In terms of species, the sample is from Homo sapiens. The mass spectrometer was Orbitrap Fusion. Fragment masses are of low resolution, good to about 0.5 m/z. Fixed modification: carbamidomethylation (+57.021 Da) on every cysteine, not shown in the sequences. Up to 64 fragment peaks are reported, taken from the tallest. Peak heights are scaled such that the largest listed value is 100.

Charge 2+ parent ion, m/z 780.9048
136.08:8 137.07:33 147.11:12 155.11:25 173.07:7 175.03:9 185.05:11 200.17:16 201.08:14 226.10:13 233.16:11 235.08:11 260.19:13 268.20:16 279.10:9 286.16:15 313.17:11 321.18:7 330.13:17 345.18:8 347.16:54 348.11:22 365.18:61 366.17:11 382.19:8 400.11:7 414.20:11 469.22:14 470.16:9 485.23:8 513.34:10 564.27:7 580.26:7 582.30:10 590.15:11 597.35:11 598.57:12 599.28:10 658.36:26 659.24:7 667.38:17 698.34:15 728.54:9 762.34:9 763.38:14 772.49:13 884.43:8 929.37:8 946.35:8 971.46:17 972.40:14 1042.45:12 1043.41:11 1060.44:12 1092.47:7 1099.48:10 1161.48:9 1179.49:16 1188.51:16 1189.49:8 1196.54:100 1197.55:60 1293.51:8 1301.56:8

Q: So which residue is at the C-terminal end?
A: Lysine [K].

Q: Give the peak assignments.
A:
- 137.07: y(1)-18
- 155.11: y(1)
- 200.17: a(2)
- 268.20: y(2)
- 347.16: b(3)-18
- 365.18: b(3)
- 366.17: b(3) 13C
- 382.19: y(3)
- 469.22: y(4)
- 580.26: y(5)-17
- 597.35: y(5)
- 667.38: y(11)^2
- 698.34: y(6)
- 884.43: y(7)
- 946.35: b(8)-18
- 971.46: y(8)
- 1092.47: b(9)
- 1099.48: y(9)
- 1161.48: b(10)-18
- 1179.49: b(10)
- 1196.54: y(10)
- 1197.55: y(10) 13C
- 1293.51: b(11)

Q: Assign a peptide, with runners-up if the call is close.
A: NLHPQSWTQSNIK[Label:13C(6)15N(2)]
Confidence in the match: near certain, 99%

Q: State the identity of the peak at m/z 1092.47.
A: m/z 1092.47 = b(9); the first 9 residues (NLHPQSWTQ), charge 1+.

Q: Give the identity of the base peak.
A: The peak at m/z 1196.54 belongs to y(10), i.e. the last 10 residues (PQSWTQSNIK), charge 1+.

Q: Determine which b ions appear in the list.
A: b3, b9, b10 and b11.

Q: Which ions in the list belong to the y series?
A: y1, y2, y3, y4, y5, y6, y7, y8, y9, y10 and y11.